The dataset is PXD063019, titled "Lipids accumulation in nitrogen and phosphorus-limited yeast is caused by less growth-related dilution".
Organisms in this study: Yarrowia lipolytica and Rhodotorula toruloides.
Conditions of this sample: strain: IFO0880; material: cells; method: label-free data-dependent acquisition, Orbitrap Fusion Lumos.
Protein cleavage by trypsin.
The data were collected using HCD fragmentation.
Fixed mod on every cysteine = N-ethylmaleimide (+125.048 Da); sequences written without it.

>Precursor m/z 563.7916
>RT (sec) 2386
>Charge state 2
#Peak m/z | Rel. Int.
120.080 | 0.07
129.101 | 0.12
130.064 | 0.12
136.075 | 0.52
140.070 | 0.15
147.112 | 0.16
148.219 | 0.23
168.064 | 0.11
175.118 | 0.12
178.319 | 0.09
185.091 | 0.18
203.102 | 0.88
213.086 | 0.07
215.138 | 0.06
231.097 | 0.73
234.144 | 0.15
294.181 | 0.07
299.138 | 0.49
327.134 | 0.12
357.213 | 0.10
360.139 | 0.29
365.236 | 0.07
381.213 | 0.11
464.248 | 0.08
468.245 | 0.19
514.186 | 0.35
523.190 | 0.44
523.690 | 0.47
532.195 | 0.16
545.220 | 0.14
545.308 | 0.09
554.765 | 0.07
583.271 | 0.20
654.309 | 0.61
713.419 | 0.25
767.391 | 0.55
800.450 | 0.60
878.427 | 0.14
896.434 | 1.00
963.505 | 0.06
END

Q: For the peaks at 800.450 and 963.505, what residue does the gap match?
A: The gap amounts to 163.055; the matching residue is tyrosine (Y) at residue mass 163.063.

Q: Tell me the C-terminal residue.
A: K = lysine.

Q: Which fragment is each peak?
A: y7+ = 800.45; Y immonium = 136.08; a2+ = 299.14; y6+ = 713.42; y1+ = 147.11; y1-H2O+ = 129.10; b2+ = 327.13; y6++ = 357.21; y8+ = 963.51

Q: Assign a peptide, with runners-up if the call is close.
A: YYSPEVIQK, probability 0.98
Further peaks fit a co-eluting peptide: TEELADSFSK (2+), giving b2+ = 231.10; y2+ = 234.14; b3+ = 360.14; y3+ = 381.21; y4+ = 468.25; y5+ = 583.27; y6+ = 654.31; y7+ = 767.39; y8+ = 896.43